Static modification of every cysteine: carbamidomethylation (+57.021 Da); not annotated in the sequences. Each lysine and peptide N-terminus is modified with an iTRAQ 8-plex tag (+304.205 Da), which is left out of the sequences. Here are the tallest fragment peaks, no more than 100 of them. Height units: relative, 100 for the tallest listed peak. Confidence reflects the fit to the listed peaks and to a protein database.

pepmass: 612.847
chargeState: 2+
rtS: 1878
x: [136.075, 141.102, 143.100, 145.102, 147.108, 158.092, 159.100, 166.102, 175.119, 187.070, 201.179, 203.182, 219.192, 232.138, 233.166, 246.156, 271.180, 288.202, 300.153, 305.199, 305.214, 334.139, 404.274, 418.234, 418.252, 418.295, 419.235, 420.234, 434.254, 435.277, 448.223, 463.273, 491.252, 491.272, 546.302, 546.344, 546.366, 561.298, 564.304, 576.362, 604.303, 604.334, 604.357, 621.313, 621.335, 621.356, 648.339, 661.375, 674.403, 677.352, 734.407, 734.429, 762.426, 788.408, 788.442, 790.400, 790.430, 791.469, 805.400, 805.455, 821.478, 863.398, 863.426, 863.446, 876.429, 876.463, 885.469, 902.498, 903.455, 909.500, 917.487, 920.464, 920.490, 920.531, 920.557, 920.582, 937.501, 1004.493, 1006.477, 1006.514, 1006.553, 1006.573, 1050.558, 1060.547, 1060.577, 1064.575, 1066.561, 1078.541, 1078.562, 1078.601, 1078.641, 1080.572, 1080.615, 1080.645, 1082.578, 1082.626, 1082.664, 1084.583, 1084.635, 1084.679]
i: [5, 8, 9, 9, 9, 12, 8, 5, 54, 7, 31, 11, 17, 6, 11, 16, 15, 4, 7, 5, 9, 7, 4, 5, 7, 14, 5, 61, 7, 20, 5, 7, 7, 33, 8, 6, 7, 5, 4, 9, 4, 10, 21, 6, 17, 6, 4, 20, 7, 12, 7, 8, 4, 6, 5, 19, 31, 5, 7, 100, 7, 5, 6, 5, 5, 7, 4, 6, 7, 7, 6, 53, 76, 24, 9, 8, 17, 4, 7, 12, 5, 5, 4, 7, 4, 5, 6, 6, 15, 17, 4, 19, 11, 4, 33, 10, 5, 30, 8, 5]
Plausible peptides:
1. DAIGEFIR	99%
Intensity explained: 40%; Protein: Synaptic Ras GTPase activating protein 1 (SYNGAP1, A0ABI8AE44); Location: 509-516; Taxon: Felis catus; Observed mass: 1223.679 Da
Peak annotations: y1 +R at 175.119, y2 +I at 288.202, y3 +F at 435.277, y4 +E at 564.304, y5 +G at 621.335, y6 +I at 734.429, y7 +A at 805.455, b1 +D at 420.234, b2 +A at 491.272, b3 +I at 604.357, b4 +G at 661.375, b5 +E at 790.430, b6 +F at 937.501, b7 +I at 1050.558, y1-NH3 at 158.092, y2-NH3 at 271.180, y3-NH3 at 418.252, y4-H2O at 546.302, y5-NH3 at 604.303, y7-NH3 at 788.442, a2 at 463.273, a3 at 576.362, a5 at 762.426, a6 at 909.500, parent-NH3++ at 604.334, IGE internal at 300.153, GEF internal at 334.139, cleaved tag at 305.214

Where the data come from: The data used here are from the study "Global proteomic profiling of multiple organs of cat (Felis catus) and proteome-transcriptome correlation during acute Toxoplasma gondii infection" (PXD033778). The material is from Felis catus. The protein sample was treated with trypsin for digestion. Run on TripleTOF 5600.